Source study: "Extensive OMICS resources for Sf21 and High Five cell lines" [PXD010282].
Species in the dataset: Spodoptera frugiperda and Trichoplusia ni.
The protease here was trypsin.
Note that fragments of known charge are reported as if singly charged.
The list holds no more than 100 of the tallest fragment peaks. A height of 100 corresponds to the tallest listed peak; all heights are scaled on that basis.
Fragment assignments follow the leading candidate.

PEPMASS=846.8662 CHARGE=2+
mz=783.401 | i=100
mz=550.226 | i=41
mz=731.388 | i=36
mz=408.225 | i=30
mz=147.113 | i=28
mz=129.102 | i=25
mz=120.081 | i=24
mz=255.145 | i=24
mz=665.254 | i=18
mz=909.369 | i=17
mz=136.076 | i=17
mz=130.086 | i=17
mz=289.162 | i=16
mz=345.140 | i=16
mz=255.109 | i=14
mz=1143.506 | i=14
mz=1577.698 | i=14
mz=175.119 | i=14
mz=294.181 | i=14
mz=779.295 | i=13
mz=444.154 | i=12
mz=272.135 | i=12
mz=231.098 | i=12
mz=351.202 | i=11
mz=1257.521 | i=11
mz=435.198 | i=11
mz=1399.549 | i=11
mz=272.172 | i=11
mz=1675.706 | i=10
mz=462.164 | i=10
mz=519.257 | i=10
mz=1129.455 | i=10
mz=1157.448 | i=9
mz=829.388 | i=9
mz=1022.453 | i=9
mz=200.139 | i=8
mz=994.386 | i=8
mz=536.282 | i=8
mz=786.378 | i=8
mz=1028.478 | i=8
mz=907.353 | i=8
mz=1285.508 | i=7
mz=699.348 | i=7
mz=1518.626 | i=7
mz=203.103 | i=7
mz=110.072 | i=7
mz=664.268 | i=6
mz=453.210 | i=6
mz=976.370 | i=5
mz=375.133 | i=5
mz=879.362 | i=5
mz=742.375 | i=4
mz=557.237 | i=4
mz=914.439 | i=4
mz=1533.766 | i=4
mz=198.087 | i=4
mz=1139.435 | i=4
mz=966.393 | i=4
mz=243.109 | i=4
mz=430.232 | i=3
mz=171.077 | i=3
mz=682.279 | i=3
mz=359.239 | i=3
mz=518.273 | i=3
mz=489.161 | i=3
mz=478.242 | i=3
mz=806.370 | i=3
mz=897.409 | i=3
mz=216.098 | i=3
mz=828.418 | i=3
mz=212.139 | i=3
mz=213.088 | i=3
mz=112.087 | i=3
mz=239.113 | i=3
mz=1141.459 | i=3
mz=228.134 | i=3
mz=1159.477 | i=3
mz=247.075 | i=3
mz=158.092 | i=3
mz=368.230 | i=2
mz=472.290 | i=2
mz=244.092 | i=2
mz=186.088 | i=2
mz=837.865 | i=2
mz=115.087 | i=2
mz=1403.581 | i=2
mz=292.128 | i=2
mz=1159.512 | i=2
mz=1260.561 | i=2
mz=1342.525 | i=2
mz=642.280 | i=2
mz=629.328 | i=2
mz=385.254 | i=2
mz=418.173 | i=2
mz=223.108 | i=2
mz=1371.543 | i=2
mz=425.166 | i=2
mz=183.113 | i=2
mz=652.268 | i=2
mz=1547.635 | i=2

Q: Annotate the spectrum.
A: 147.113 = y1; 294.181 = y2; 351.202 = y3; 408.225 = y4; 536.282 = y5; 699.348 = y6; 786.378 = y7; 914.439 = y8; 1028.478 = y9; 1143.506 = y10; 1577.698 = y13; 272.135 = b2; 435.198 = b3; 550.226 = b4; 665.254 = b5; 779.295 = b6; 907.353 = b7; 994.386 = b8; 1157.448 = b9; 1285.508 = b10; 1342.525 = b11; 1399.549 = b12; 129.102 = y1-H2O; 130.086 = y1-NH3; 519.257 = y5-NH3; 897.409 = y8-NH3; 1403.581 = y12-H2O; 255.109 = b2-NH3; 418.173 = b3-NH3; 976.370 = b8-H2O; 1139.435 = b9-H2O; 879.362 = a7; 966.393 = a8; 1129.455 = a9; 837.865 = parent-H2O++; 158.092 = QG-CO internal; 186.088 = QG internal; 198.087 = QS-H2O internal; 216.098 = QS internal; 243.109 = NQ internal; 292.128 = YQ internal; 112.087 = immonium R-NH3; 120.081 = immonium F; 136.076 = immonium Y

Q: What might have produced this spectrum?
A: DRYN[Deamidated]DNQSYQGGFK
Confidence: almost certain

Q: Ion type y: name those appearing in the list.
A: y1, y2, y3, y4, y5, y6, y7, y8, y9, y10 and y13.

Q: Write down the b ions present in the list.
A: b2, b3, b4, b5, b6, b7, b8, b9, b10, b11 and b12.